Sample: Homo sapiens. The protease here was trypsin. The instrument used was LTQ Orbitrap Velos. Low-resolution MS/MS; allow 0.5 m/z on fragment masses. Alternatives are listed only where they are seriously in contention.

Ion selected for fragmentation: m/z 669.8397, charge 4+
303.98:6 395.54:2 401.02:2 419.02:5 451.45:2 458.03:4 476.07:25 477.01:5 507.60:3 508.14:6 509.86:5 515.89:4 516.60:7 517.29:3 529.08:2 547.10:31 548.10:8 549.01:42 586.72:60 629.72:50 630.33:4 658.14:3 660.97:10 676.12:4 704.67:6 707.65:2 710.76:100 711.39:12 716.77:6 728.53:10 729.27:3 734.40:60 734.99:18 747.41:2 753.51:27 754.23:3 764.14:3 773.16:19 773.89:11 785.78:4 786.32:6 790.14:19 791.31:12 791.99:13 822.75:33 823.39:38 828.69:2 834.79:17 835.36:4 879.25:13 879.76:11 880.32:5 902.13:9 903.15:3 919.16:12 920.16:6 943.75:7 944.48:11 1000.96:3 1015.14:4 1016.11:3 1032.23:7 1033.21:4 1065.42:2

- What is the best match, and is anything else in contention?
  MSLDHHIVTPLTSLVIENEAGDER
ID confidence: 99%

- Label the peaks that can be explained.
  419.02	y3
476.07	y4
547.10	y5
676.12	y6
790.14	y7
919.16	y8
1032.23	y9
823.39	b15²⁺
549.01	b15³⁺
879.25	b16²⁺
586.72	b16³⁺
944.48	b17²⁺
629.72	b17³⁺
1000.96	b18²⁺
1065.42	b19²⁺
710.76	b19³⁺
734.40	b20³⁺
753.51	b21³⁺
791.99	b22³⁺
834.79	b23³⁺
401.02	y3-H2O
529.08	y5-H2O
902.13	y8-NH3
477.01	y4 13C
548.10	y5 13C
791.31	y7 13C
903.15	y8-NH3 13C
920.16	y8 13C
1033.21	y9 13C

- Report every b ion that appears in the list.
  b15, b16, b17, b18, b19, b20, b21, b22 and b23.

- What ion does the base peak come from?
  What appears at m/z 710.76 is b19³⁺, namely the first 19 residues (MSLDHHIVTPLTSLVIENE), charge 3+.